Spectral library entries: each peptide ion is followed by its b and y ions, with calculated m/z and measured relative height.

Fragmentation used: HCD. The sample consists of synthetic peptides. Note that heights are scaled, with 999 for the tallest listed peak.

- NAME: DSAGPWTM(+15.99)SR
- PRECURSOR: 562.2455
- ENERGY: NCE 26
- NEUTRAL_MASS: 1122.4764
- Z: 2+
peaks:
* 175.119 = 28 [y1]
* 203.066 = 134 [b2]
* 262.151 = 58 [y2]
* 274.103 = 98 [b3]
* 331.125 = 268 [b4]
* 348.660 = 20 [y5^2+]
* 397.187 = 999 [y6^2+]
* 409.186 = 110 [y3]
* 425.697 = 605 [y7^2+]
* 428.178 = 14 [b5]
* 461.216 = 273 [y8^2+]
* 504.732 = 43 [y9^2+]
* 510.234 = 291 [y4]
* 614.257 = 30 [b6]
* 696.313 = 178 [y5]
* 715.305 = 11 [b7]
* 793.366 = 752 [y6]
* 850.388 = 703 [y7]
* 921.425 = 140 [y8]

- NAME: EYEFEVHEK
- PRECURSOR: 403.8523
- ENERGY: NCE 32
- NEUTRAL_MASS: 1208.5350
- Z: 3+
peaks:
* 147.113 = 266 [y1]
* 207.111 = 111 [y3^2+]
* 256.645 = 79 [y4^2+]
* 276.155 = 347 [y2]
* 293.113 = 81 [b2]
* 321.166 = 68 [y5^2+]
* 394.701 = 248 [y6^2+]
* 413.214 = 999 [y3]
* 422.156 = 16 [b3]
* 459.222 = 29 [y7^2+]
* 512.283 = 684 [y4]
* 641.325 = 605 [y5]
* 788.394 = 143 [y6]
* 917.436 = 36 [y7]

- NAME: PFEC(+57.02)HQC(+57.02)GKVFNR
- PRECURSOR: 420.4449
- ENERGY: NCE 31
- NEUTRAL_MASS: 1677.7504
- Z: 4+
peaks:
* 175.119 = 182 [y1]
* 218.619 = 16 [y3^2+]
* 245.128 = 102 [b2]
* 268.153 = 38 [y4^2+]
* 289.162 = 222 [y2]
* 332.200 = 25 [y5^2+]
* 336.134 = 45 [b5^2+]
* 360.711 = 45 [y6^2+]
* 374.171 = 60 [b3]
* 382.526 = 79 [y9^3+]
* 400.163 = 50 [b6^2+]
* 435.869 = 147 [y10^3+]
* 436.230 = 999 [y3]
* 440.727 = 142 [y7^2+]
* 478.884 = 62 [y11^3+]
* 480.179 = 20 [b7^2+]
* 504.756 = 89 [y8^2+]
* 508.689 = 38 [b8^2+]
* 527.906 = 435 [y12^3+]
* 534.202 = 25 [b4]
* 535.299 = 586 [y4]
* 572.737 = 68 [b9^2+]
* 573.285 = 306 [y9^2+]
* 653.301 = 310 [y10^2+]
* 663.394 = 48 [y5]
* 671.261 = 52 [b5]
* 717.822 = 169 [y11^2+]
* 720.415 = 136 [y6]
* 799.319 = 30 [b6]
* 880.446 = 134 [y7]
* 1008.504 = 99 [y8]

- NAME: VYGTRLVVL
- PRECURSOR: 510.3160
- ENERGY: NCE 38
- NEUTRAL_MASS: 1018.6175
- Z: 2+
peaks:
* 132.102 = 355 [y1]
* 231.170 = 90 [y2]
* 263.139 = 58 [b2]
* 577.309 = 139 [b5]
* 599.424 = 37 [y5]
* 690.393 = 256 [b6]
* 700.472 = 25 [y6]
* 757.493 = 999 [y7]
* 789.462 = 308 [b7]
* 888.530 = 43 [b8]
* 920.556 = 486 [y8]

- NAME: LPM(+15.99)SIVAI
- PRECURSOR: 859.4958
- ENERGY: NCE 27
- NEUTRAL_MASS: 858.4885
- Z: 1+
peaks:
* 211.144 = 66 [b2]
* 358.180 = 118 [b3]
* 445.212 = 553 [b4]
* 558.296 = 787 [b5]
* 657.364 = 999 [b6]
* 728.401 = 457 [b7]
* 746.412 = 195 [y7]

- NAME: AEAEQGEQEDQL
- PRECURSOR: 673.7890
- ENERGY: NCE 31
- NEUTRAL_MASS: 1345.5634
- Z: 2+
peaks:
* 132.102 = 211 [y1]
* 201.087 = 999 [b2]
* 260.160 = 157 [y2]
* 272.124 = 476 [b3]
* 375.187 = 64 [y3]
* 401.167 = 277 [b4]
* 504.230 = 57 [y4]
* 529.225 = 184 [b5]
* 586.247 = 149 [b6]
* 632.289 = 57 [y5]
* 715.289 = 152 [b7]
* 843.348 = 115 [b8]
* 972.391 = 93 [b9]
* 1087.417 = 75 [b10]

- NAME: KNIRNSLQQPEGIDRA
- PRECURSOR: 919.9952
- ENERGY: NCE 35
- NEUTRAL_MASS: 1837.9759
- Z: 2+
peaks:
* 243.145 = 101 [b2]
* 246.156 = 999 [y2]
* 356.229 = 82 [b3]
* 361.183 = 99 [y3]
* 474.267 = 40 [y4]
* 477.778 = 64 [b8^2+]
* 512.330 = 162 [b4]
* 531.289 = 539 [y5]
* 541.807 = 74 [b9^2+]
* 590.333 = 40 [b10^2+]
* 626.373 = 40 [b5]
* 683.365 = 38 [b12^2+]
* 713.405 = 41 [b6]
* 742.384 = 46 [y13^2+]
* 757.384 = 466 [y7]
* 798.926 = 96 [y14^2+]
* 826.489 = 116 [b7]
* 855.948 = 42 [y15^2+]
* 875.471 = 155 [b15^2+]
* 885.442 = 162 [y8]

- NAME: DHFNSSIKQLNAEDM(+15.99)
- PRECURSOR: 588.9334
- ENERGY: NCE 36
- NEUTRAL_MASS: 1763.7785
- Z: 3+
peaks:
* 166.053 = 999 [y1]
* 253.093 = 708 [b2]
* 281.080 = 367 [y2]
* 301.122 = 6 [b5^2+]
* 400.162 = 152 [b3]
* 410.123 = 8 [y3]
* 481.160 = 12 [y4]
* 514.204 = 76 [b4]
* 529.257 = 63 [b9^2+]
* 585.799 = 41 [b10^2+]
* 601.237 = 64 [b5]
* 642.820 = 32 [b11^2+]
* 678.339 = 23 [b12^2+]
* 688.269 = 58 [b6]
* 800.374 = 26 [b14^2+]
* 801.353 = 72 [b7]
* 1057.506 = 9 [b9]